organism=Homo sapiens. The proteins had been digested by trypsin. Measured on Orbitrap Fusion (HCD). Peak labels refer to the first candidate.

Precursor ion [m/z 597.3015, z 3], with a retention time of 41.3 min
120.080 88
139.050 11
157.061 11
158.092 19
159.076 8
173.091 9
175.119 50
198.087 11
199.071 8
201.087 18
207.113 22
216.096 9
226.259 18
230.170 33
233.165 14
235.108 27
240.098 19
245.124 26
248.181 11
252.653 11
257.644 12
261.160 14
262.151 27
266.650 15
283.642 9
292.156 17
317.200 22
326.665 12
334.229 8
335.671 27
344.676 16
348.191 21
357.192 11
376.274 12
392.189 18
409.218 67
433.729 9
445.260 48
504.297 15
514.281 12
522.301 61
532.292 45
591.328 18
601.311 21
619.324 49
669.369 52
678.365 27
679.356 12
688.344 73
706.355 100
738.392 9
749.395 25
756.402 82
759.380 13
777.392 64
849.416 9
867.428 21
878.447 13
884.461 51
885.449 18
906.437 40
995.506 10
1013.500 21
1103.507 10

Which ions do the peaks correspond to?
120.080 is immonium F; 158.092 is y1-NH3; 159.076 is int. SA; 173.091 is int. AE-CO; 175.119 is y1; 198.087 is int. QS-H2O; 201.087 is int. AE; 207.113 is int. SF-CO; 216.096 is int. QS; 230.170 is cleaved tag; 233.165 is int. FL-CO; 235.108 is int. SF; 245.124 is y2-NH3; 252.653 is y4-H2O++; 261.160 is int. FL; 262.151 is y2; 317.200 is b1; 348.191 is int. SFL; 392.189 is y3-NH3; 409.218 is y3; 433.729 is y7-H2O++; 445.260 is b2; 504.297 is a3; 514.281 is b3-H2O; 522.301 is y4; 532.292 is b3; 591.328 is a4; 601.311 is b4-H2O; 619.324 is b4; 669.369 is y5; 678.365 is a5; 688.344 is b5-H2O; 706.355 is b5; 738.392 is y6-H2O; 749.395 is a6; 756.402 is y6; 759.380 is b6-H2O; 777.392 is b6; 867.428 is y7-NH3; 884.461 is y7; 906.437 is b7; 1013.500 is y8; 1103.507 is b9-H2O

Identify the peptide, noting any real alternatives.
[+229.1629]-SQSSSAEQSFLFSR
Probability: 99%

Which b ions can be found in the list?
b1, b2, b3, b4, b5, b6 and b7.

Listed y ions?
y1, y2, y3, y4, y5, y6, y7 and y8.

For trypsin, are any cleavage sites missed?
None were missed.